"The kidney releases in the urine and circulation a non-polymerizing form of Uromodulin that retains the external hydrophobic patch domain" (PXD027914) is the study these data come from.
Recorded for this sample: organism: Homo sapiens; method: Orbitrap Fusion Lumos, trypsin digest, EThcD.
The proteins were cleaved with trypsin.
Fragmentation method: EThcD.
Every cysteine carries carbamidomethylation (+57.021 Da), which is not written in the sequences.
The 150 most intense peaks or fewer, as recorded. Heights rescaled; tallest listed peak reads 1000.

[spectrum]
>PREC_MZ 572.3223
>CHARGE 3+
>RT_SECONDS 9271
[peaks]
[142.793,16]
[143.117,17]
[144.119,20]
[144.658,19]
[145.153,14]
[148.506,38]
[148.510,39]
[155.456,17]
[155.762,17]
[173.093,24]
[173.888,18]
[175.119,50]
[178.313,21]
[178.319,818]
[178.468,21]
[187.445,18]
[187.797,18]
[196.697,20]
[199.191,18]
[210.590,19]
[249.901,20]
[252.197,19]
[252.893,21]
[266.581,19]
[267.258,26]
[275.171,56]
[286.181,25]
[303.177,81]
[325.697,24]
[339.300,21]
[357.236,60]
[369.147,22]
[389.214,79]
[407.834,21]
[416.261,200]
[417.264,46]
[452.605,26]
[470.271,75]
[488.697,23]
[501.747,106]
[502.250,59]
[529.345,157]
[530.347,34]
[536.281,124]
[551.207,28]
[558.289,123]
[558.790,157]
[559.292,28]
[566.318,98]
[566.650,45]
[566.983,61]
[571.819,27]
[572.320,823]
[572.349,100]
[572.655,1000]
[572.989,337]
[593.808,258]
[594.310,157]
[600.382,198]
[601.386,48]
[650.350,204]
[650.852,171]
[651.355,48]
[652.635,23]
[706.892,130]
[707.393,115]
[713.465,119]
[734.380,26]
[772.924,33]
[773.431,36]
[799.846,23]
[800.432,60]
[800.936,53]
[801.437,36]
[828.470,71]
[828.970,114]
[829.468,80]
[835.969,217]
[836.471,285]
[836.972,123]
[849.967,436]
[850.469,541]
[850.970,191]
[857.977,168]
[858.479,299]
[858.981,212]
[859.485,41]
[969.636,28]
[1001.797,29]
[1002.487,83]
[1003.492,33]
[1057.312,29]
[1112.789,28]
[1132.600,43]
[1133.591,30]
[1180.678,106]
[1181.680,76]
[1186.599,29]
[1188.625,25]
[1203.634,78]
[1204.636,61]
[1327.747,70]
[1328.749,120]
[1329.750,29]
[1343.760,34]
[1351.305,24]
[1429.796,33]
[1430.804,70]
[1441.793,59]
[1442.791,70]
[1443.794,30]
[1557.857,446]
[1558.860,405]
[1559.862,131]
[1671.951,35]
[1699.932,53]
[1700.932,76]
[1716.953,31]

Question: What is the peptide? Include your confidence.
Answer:
#1 VASNFTPDAVLALLQR (confidence 99%)

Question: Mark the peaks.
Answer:
143.117	a2
175.119	y1
275.171	c3
303.177	y2
357.236	y6^2+
389.214	c4
416.261	y3
417.264	y3 iso1
529.345	y4
530.347	y4 iso1
536.281	c5
566.318	prec-H2O^3+
566.650	prec-H2O^3+ iso1
566.983	prec-H2O^3+ iso2
572.320	prec^3+
572.655	prec^3+ iso1
572.989	prec^3+ iso2
600.382	y5
601.386	y5 iso1
713.465	y6
734.380	c7
772.924	y14^2+
773.431	y14^2+ iso1
800.432	z15^2+
800.936	z15^2+ iso1
801.437	z15^2+ iso2
857.977	prec^2+
858.479	prec^2+ iso1
858.981	prec^2+ iso2
859.485	prec^2+ iso3
1002.487	b10
1003.492	b10 iso1
1132.600	c11
1180.678	z11
1181.680	z11+H
1186.599	b12
1203.634	c12
1204.636	c12 iso1
1327.747	z12
1328.749	z12+H
1329.750	z12+H iso1
1343.760	y12
1429.796	c14
1441.793	z13
1442.791	z13+H
1443.794	z13+H iso1
1557.857	c15
1558.860	c15 iso1
1559.862	c15 iso2